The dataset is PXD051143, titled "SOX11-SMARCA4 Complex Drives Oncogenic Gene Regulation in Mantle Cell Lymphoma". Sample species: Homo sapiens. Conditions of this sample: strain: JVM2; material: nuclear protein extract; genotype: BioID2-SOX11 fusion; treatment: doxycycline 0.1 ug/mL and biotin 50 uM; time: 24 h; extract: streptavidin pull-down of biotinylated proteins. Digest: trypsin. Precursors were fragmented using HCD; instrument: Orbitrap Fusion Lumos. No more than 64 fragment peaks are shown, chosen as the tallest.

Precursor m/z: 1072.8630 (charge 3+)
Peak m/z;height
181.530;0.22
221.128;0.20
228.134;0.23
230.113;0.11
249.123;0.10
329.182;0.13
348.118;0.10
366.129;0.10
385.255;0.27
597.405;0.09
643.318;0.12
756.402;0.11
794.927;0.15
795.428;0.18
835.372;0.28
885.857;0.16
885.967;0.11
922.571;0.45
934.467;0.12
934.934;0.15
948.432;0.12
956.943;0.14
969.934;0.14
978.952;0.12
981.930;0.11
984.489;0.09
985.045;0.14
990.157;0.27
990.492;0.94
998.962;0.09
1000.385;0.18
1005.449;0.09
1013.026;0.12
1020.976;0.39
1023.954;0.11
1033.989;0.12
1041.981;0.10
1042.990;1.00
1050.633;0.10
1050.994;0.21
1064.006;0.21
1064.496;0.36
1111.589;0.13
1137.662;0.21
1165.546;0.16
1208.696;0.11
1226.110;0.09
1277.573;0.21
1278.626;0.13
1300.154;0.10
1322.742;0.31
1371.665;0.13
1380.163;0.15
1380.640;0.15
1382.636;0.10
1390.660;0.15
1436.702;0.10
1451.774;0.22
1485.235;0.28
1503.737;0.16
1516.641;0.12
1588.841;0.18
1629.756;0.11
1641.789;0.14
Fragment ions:
m/z 385.26: y3
m/z 597.41: y5
m/z 922.57: y8
m/z 1050.63: y9
m/z 1137.66: y10
m/z 1208.70: y11
m/z 1322.74: y12
m/z 1451.77: y13
m/z 1588.84: y14
m/z 794.93: y14^2
m/z 985.05: y18^2
m/z 1226.11: y22^2
m/z 990.16: y26^3
m/z 249.12: b2
m/z 221.13: a2
m/z 795.43: y14^2+i
Rank 1: TFPLC[Carbamidomethyl]FDDHDPAVIHENASQPEVLVPIR - 90%
PTMs: carbamidomethylation on C5; Chemical formula: C144H218N38O44S; Theoretical neutral mass: 3215.5710 Da; Cleavages seen: 12 of 27; From protein: SWI/SNF-related matrix-associated actin-dependent regulator of chromatin subfamily B member 1 (SMARCB1, Q12824); Location: 163-190; Neutral mass: 3215.567 Da; Order not shown by the fragments: T1-F2, P3-F6, D7-D10, P11-I14, P21-V23, L24-V25, P26-R28